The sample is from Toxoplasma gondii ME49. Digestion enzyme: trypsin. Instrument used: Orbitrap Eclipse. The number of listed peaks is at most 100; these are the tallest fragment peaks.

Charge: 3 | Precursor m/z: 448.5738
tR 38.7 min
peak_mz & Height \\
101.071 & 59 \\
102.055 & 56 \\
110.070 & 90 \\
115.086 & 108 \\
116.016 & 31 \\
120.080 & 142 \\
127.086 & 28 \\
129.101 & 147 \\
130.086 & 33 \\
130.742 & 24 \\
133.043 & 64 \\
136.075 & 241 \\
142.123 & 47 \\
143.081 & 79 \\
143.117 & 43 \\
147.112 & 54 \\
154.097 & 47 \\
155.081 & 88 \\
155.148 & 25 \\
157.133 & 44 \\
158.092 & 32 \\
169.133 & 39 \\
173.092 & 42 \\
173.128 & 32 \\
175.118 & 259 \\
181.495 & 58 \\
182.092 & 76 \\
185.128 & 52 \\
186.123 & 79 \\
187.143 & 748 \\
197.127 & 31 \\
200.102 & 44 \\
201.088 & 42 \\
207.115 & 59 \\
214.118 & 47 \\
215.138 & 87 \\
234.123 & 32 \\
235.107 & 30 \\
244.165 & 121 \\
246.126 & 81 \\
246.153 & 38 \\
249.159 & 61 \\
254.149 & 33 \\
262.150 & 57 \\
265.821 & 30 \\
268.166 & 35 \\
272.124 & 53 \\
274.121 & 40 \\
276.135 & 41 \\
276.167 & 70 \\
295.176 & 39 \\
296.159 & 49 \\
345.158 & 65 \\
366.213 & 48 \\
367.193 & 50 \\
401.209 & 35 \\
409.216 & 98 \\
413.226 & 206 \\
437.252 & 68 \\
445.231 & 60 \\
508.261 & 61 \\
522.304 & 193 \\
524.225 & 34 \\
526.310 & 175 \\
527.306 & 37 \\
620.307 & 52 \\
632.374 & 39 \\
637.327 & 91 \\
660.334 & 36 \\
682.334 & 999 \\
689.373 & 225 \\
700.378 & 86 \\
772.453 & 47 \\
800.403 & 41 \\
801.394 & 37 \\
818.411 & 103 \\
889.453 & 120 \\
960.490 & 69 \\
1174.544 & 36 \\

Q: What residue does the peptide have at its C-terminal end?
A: R (arginine).

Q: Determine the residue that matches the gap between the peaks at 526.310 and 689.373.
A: The difference is 163.063, which corresponds to tyrosine (Y), residue mass 163.063.

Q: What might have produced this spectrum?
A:
#1 QAIAAAEYIHTR (high)

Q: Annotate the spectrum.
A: 101.071 a1, 102.055 immonium E, 110.070 immonium H, 136.075 immonium Y, 158.092 y1-NH3, 175.118 y1, 182.092 b2-H2O, 200.102 b2, 207.115 y3++, 214.118 internal AAA, 272.124 internal AAE, 276.167 y2, 295.176 b3-H2O, 296.159 b3-NH3, 366.213 b4-H2O, 367.193 b4-NH3, 413.226 y3, 437.252 b5-H2O, 445.231 y7++, 526.310 y4, 637.327 b7-H2O, 689.373 y5, 800.403 b8-H2O, 801.394 y6-NH3, 818.411 b8, 889.453 y7, 960.490 y8

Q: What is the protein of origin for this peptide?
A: Clu domain-containing protein (TGME49_240380, S8F7I2), residues 4190 to 4201.

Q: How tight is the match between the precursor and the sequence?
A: +0.2 ppm, based on a calculated m/z of 448.5737.

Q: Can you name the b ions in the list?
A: b2 and b8.